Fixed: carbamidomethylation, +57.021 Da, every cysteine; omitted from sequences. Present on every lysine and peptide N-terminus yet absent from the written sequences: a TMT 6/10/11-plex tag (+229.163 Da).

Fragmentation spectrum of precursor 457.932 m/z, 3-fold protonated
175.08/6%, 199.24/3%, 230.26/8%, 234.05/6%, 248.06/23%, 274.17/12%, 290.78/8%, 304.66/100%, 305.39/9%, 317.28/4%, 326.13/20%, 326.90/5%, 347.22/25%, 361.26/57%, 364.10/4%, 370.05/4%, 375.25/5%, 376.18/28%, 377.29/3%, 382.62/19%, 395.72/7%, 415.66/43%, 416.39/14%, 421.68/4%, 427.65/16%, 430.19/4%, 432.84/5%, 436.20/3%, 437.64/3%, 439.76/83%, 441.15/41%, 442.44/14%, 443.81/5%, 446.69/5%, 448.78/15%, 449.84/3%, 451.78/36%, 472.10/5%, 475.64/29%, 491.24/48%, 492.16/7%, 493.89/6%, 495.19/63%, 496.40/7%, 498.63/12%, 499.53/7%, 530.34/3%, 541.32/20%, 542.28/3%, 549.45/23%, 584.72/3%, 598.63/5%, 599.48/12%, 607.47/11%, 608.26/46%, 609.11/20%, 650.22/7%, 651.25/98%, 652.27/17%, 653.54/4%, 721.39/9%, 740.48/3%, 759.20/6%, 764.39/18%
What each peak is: y1 376.18; y2 491.24; y3 651.25; y3^2 326.13; y4 764.39; y4^2 382.62; b3 495.19; b3^2 248.06; b4 608.26; b4^2 304.66; b5 721.39; b5^2 361.26; b6^2 441.15; b7^2 498.63; precursor-H2O^3 451.78; y1 13C 377.29; y2 13C 492.16; b4 13C 609.11; y3 13C 652.27
Ranked matches: {"AGHLLCDK": "98%"}
PTMs: only the fixed ones | Formula: C54[13C]8H104N14[15N]2O16S | Monoisotopic mass: 1370.7746 Da | Intensity explained: 58% | Cleavages seen: 5 of 7 | Species: Saccharomyces cerevisiae | Neutral mass: 1370.774 Da | Stretches of unproven order: A1-H3

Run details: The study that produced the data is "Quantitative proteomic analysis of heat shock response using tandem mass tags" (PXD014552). The analysed material came from Saccharomyces cerevisiae. Experimental condition: run type: fraction series; method: TMT 2-plex, multinotch SPS-MS3, Orbitrap Fusion; fraction: super-fraction 6. Fragments were measured at unit resolution, so match them within 0.5 m/z.